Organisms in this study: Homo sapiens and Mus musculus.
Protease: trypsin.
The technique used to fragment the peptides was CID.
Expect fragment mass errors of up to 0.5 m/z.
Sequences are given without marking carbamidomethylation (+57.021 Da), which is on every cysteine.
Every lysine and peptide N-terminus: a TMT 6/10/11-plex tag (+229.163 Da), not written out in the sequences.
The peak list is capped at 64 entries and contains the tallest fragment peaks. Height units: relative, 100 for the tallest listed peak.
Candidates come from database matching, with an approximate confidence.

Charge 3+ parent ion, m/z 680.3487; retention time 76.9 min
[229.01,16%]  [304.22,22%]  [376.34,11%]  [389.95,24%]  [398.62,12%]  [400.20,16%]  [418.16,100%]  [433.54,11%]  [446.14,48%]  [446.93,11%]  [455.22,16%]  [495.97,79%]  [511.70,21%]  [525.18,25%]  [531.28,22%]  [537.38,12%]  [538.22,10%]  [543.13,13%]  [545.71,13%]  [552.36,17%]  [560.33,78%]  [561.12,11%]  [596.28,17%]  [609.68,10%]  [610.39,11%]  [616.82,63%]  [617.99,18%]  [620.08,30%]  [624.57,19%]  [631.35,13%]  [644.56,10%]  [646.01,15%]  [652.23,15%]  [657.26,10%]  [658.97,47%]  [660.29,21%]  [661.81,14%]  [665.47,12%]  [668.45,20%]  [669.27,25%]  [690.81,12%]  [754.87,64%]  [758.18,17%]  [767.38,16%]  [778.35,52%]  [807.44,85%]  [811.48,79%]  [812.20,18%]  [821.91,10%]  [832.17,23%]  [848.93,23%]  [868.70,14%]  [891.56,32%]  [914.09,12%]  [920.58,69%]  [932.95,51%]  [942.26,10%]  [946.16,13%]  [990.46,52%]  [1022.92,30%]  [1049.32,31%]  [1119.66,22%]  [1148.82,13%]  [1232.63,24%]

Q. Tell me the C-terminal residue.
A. Arginine, i.e. R.

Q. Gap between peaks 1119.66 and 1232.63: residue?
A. Gap of 112.97 observed, consistent with residue mass 113.08 for leucine or isoleucine (L/I).

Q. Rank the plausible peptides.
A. ADSQFLVEIM[Oxidation]EINER
Assignment confidence: 99%

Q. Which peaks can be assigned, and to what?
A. 304.22 y2 | 400.20 y3-18 | 418.16 y3 | 495.97 b7^2+ | 525.18 y8^2+ | 531.28 y4 | 560.33 b8^2+ | 616.82 b9^2+ | 631.35 b4 or y10^2+ | 660.29 y5 | 690.81 b10^2+ | 754.87 b11^2+ | 778.35 b5 | 807.44 y6 | 811.48 b12^2+ | 868.70 b13^2+ | 891.56 b6 | 920.58 y7 | 932.95 b14^2+ | 990.46 b7 | 1049.32 y8 | 1119.66 b8 | 1232.63 b9

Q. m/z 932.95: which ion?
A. Identity of m/z 932.95: b14^2+ - the first 14 residues (ADSQFLVEIMEINE), charge 2+.

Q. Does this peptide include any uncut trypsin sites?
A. None were missed.